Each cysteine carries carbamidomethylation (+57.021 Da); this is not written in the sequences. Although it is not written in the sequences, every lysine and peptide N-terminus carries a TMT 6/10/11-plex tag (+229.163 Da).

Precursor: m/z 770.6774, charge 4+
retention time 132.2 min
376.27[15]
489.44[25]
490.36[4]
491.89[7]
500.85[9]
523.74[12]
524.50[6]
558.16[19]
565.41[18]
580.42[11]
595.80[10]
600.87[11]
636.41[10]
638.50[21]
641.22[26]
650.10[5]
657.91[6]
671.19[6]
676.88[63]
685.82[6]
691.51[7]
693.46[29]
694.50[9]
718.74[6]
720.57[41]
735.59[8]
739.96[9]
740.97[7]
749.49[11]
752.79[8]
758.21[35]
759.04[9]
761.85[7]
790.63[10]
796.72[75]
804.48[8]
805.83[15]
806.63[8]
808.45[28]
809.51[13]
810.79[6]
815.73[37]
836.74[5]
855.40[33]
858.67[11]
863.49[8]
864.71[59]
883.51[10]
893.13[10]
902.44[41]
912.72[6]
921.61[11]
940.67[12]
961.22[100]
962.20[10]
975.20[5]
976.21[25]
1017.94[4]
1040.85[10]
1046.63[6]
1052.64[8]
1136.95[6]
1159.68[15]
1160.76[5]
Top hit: YIVNGSHEANKLQDMLDGFIK
Estimated confidence: firm
Elemental formula: C130[13C]12H226N31[15N]3O39S
Precursor mass error: +0.8 ppm
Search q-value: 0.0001
Taxon: Homo sapiens
Measured neutral mass: 3078.680 Da
Residues whose order the peaks leave open: Y1-S6
Ion assignments: 796.72 -> b17³⁺, 676.88 -> b14³⁺, 864.71 -> b19³⁺, 902.44 -> b20³⁺, 720.57 -> b15³⁺, 815.73 -> b18³⁺, 758.21 -> b16³⁺, 693.46 -> y4, 808.45 -> y5, 489.44 -> y2, 976.21 -> y13²⁺, 638.50 -> b13³⁺, 558.16 -> b11³⁺, 565.41 -> b8²⁺, 376.27 -> y1, 809.51 -> y5 iso1, 940.67 -> y12²⁺, 921.61 -> y6, 600.87 -> b9²⁺, 893.13 -> b12²⁺, 636.41 -> y3, 595.80 -> b12³⁺, 1040.85 -> y14²⁺, 883.51 -> y11²⁺, 500.85 -> b7²⁺, 739.96 -> y15³⁺, 694.50 -> y4 iso1, 863.49 -> b6, 1052.64 -> y7, 691.51 -> a4, 1136.95 -> b16²⁺, 657.91 -> b10²⁺, 836.74 -> b11²⁺, 490.36 -> y2 iso1

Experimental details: Taxonomy: Homo sapiens. Enzymatic digestion was performed using trypsin. MS instrument: Orbitrap Fusion Lumos | fragmentation: CID. Fragment tolerance: 0.5 m/z.